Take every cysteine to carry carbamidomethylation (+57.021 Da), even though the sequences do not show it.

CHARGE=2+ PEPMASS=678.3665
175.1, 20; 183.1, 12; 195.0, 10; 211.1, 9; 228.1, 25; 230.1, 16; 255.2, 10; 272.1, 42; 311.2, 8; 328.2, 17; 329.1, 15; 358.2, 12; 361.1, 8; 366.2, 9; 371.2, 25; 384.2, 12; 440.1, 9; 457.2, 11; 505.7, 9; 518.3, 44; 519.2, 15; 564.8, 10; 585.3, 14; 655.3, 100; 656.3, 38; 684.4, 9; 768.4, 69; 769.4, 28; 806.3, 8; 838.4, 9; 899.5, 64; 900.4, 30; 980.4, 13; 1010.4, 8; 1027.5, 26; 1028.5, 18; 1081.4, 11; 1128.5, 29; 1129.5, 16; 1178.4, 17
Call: LNTQMIHFVPR
P(correct): 99%
Mods: none
Theoretical neutral mass: 1354.7180 Da
Bond coverage: 9 of 10
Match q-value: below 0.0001
Source protein: Nitrogenase iron protein (nifH, O34106)
Residues: 202-212
Organism: Trichodesmium erythraeum
Precursor neutral mass: 1354.718 Da
Peak labels:
y1: 175.1
y2: 272.1
y3: 371.2
y4: 518.3
y5: 655.3
y5(2+): 328.2
y6: 768.4
y7: 899.5
y8: 1027.5
y9: 1128.5
y9(2+): 564.8
b2: 228.1
b3: 329.1
b4: 457.2
b7: 838.4
y2-NH3: 255.2
b2-NH3: 211.1
b3-H2O: 311.2
b4-NH3: 440.1
b6-NH3: 684.4
y4 isotope: 519.2
y5 isotope: 656.3
y6 isotope: 769.4
y7 isotope: 900.4
y8 isotope: 1028.5
y9 isotope: 1129.5

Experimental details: Species: Trichodesmium erythraeum IMS101. Experimental condition: strain: IMS101. Digested with trypsin. Acquired on Orbitrap Fusion. Fragment m/z values are accurate only to about 0.5.